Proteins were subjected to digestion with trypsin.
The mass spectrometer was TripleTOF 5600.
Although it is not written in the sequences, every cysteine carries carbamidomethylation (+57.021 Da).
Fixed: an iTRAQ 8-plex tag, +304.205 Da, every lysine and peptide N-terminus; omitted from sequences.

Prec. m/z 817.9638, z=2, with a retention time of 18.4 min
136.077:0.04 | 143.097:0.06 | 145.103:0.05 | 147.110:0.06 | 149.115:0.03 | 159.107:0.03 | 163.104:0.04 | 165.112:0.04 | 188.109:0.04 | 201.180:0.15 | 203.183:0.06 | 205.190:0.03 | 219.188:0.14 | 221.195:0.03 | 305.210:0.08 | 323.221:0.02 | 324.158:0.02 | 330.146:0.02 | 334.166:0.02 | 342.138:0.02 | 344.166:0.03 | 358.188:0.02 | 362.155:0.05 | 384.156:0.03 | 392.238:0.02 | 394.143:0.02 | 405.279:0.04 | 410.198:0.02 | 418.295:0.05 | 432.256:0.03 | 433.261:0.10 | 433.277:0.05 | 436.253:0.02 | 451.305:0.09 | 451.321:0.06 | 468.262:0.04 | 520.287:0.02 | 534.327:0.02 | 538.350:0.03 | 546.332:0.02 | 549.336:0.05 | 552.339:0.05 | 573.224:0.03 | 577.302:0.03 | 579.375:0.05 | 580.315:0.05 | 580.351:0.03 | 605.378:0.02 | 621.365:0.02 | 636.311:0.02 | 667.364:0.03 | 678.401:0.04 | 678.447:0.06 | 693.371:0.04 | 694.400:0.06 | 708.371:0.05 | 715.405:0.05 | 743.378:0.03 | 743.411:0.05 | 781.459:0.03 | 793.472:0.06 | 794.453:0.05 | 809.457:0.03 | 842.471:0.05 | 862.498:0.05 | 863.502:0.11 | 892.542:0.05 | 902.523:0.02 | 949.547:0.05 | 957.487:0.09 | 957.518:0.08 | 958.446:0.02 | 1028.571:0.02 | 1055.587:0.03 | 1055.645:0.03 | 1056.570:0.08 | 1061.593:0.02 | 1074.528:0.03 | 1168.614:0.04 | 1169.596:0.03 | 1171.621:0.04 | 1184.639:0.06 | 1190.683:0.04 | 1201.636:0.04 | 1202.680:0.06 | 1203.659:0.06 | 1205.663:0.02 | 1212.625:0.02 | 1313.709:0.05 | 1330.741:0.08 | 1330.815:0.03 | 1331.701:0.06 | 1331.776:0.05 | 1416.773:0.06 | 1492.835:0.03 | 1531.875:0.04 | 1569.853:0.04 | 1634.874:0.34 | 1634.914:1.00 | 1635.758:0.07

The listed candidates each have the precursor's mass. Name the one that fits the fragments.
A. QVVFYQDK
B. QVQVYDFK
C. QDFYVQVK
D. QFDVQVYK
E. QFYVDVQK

E fits best. How many b and y ions match? 5 for A, 4 for B, 6 for C, 6 for D and 14 for E.

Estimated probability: 0.99
Assignments:
136.077 → immonium Y
405.279 → a1
433.277 → b1
451.321 → y1
552.339 → a2
579.375 → y2
580.351 → b2
678.447 → y3
715.405 → a3
743.411 → b3
793.472 → y4
809.457 → precursor-NH3²⁺
842.471 → b4
892.542 → y5
957.487 → b5
1028.571 → a6
1055.587 → y6
1056.570 → b6
1184.639 → b7
1202.680 → y7